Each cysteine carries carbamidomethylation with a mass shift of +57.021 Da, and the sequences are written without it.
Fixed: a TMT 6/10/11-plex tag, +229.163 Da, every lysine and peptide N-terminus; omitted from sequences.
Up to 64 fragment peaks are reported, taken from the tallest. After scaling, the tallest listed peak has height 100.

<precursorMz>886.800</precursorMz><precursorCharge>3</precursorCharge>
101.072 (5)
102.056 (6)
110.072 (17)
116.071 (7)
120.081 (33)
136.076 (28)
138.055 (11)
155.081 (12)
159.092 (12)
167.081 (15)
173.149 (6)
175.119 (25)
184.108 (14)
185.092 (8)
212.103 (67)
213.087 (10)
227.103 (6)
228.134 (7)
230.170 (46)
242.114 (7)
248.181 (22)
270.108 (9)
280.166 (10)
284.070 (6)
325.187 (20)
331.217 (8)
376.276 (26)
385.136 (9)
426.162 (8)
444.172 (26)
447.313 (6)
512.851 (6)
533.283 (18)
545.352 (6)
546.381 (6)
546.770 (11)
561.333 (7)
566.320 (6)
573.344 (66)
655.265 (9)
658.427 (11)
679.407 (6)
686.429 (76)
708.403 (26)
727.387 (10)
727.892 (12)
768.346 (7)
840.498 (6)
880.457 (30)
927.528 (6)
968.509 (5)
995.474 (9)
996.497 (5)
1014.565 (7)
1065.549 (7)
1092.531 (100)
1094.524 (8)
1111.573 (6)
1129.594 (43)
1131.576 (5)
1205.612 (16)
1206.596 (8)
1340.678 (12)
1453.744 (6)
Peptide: TLEIPGSSDPNIIPDGDFSSLVR
Estimated confidence: high, 99%
Modified residues: only the fixed ones | Chemical formula: C114[13C]4H189N28[15N]O40 | Intensity explained: 69% | Bond coverage: 15 of 22 | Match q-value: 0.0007 | Neutral mass: 2657.378 Da
Fragment assignments: 102.056 -> imm E | 120.081 -> imm F | 155.081 -> int. PG | 175.119 -> y(1) | 184.108 -> int. PN-CO | 185.092 -> int. DP-CO | 212.103 -> int. PN | 213.087 -> int. DP | 228.134 -> int. NI | 230.170 -> cleaved tag | 242.114 -> int. PGS | 270.108 -> int. PDG | 325.187 -> int. PNI | 331.217 -> b(1) | 385.136 -> int. PDGD | 444.172 -> int. PGSSD | 545.352 -> a(3) | 546.770 -> y(10)^2 | 561.333 -> y(5) | 573.344 -> b(3) | 686.429 -> b(4) | 708.403 -> y(6) | 840.498 -> b(6) | 880.457 -> y(8) | 927.528 -> b(7) | 995.474 -> y(9) | 1014.565 -> b(8) | 1092.531 -> y(10) | 1111.573 -> b(9)-H2O | 1129.594 -> b(9) | 1205.612 -> y(11) | 1340.678 -> b(11)

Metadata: Biological source: Canis lupus familiaris. Protease used: trypsin. Mass spectrometer used: Q Exactive Plus.